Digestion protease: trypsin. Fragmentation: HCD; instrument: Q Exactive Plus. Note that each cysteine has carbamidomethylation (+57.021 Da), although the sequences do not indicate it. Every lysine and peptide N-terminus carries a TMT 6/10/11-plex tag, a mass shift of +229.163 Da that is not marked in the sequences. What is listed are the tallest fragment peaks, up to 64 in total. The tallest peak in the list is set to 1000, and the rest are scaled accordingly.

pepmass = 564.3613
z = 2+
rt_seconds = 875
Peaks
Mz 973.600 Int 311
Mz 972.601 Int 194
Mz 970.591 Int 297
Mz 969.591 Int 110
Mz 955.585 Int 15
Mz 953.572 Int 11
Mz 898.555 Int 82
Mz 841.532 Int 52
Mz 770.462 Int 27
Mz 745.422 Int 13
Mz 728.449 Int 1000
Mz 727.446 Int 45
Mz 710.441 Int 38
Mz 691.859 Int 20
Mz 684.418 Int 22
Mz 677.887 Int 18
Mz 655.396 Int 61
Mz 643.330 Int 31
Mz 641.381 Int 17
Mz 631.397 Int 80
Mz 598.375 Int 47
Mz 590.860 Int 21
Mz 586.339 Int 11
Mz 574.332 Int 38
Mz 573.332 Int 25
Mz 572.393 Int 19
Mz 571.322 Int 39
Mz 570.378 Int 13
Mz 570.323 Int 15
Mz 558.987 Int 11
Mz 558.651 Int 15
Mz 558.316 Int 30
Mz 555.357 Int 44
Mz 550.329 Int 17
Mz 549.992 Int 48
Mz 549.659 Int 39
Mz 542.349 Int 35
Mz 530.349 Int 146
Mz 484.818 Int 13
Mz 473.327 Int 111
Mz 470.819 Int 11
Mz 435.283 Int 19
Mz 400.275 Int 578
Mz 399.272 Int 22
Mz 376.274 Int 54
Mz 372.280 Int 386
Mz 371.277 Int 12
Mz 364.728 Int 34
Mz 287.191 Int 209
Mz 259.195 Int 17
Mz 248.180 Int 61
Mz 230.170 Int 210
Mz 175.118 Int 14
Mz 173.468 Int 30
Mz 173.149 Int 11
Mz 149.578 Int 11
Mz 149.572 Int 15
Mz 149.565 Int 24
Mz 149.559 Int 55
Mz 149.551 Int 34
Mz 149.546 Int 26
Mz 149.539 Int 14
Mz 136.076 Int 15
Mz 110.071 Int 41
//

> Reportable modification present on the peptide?
No, there is none to report.

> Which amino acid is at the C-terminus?
Lysine, symbol K.

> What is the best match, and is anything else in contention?
GIPTGPK (prob. 99%)

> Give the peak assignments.
728.449 → y5
400.275 → b2
372.280 → a2
230.170 → intact tag
287.191 → b1
530.349 → y3
473.327 → y2
631.397 → y4
655.396 → b5
376.274 → y1
841.532 → y6
598.375 → b4
555.357 → parent-H2O++
710.441 → y5-H2O
364.728 → y5++
259.195 → a1
570.378 → a4

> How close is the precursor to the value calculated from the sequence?
Calculated m/z 564.3631 implies an error of -3.1 ppm.

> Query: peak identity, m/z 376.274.
The ion observed at m/z 376.274 is y1. It represents the last residue (K), charge 1+.